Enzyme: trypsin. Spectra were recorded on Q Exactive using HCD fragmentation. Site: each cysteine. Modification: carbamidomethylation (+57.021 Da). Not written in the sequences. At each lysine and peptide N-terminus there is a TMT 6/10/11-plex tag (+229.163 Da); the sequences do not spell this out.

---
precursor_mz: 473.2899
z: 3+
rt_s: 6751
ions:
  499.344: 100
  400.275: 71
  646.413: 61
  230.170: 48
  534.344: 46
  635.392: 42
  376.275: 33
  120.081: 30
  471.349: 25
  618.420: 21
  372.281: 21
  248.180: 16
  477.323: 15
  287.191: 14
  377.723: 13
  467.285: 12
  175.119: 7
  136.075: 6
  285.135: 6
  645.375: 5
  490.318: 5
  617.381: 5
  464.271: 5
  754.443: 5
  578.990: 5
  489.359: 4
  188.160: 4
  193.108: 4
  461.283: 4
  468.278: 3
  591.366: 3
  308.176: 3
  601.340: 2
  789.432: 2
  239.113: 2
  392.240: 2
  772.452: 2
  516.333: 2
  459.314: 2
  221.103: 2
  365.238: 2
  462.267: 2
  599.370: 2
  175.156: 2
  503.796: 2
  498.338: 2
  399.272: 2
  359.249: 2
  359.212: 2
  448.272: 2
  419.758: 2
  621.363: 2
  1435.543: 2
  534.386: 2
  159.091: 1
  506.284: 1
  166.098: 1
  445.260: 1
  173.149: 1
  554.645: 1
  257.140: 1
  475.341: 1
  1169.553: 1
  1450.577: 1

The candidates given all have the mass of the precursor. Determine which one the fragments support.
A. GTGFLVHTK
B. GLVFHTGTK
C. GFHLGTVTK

Best fit: B
Counting the matched b and y ions gives 4 for A, 10 for B and 3 for C.

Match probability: 99%
Ion assignments:
376.275 y1
477.323 y2
534.344 y3
635.392 y4
772.452 y5
287.191 b1
400.275 b2
499.344 b3
646.413 b4
392.240 b5^2
359.249 y1-17
459.314 y2-18
516.333 y3-18
617.381 y4-18
754.443 y5-18
377.723 y5-18^2
462.267 b7-18^2
372.281 a2
471.349 a3
618.420 a4
467.285 precursor-18^3
221.103 internal-HT-18
239.113 internal-HT
257.140 internal-FH-28
285.135 internal-FH
120.081 Imm-F
230.170 tag ion